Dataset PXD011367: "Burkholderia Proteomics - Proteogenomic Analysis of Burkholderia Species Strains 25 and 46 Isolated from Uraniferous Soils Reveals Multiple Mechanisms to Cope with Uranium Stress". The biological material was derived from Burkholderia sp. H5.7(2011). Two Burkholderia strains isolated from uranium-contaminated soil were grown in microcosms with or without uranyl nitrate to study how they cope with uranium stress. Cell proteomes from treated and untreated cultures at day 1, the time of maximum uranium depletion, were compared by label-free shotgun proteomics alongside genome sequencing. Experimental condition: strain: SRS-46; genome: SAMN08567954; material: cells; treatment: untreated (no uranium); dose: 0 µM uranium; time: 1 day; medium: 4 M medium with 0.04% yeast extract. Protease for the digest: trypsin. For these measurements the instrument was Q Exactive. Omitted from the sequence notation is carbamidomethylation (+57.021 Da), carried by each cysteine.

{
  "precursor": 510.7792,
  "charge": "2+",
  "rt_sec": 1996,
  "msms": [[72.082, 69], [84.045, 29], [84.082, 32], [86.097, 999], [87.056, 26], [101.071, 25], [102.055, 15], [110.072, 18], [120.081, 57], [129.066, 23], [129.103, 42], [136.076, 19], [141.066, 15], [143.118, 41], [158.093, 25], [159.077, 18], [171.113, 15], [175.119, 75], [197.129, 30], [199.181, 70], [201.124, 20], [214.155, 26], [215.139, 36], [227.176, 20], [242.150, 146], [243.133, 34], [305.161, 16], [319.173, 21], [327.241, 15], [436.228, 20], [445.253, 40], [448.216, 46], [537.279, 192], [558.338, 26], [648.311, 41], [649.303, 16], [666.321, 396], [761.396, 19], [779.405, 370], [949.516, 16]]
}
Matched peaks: imm L/I at 86.097, y5 at 666.321, y6 at 779.405, y4 at 537.279, b3 at 242.150, y1 at 175.119, internal-II-CO at 199.181, imm F at 120.081, y5-H2O at 648.311, internal-GI-CO at 143.118, internal-IE-CO at 215.139, internal-IE at 243.133, imm E-H2O at 84.045, a3 at 214.155, imm N at 87.056, y1-NH3 at 158.093, a2 at 101.071, b2 at 129.066, internal-II at 227.176, y3 at 436.228, y6-H2O at 761.396, y2-NH3 at 305.161, y8 at 949.516, imm E at 102.055, internal-GI at 171.113
Candidates, best first:
1. AGIIETNFR [99%]
Modified residues: none
Precursor mass error: +3.8 ppm
Intensity explained: 87%
Bonds covered: 7 of 8
Precursor neutral mass: 1019.544 Da
Order not fixed by the main ion series: N7-F8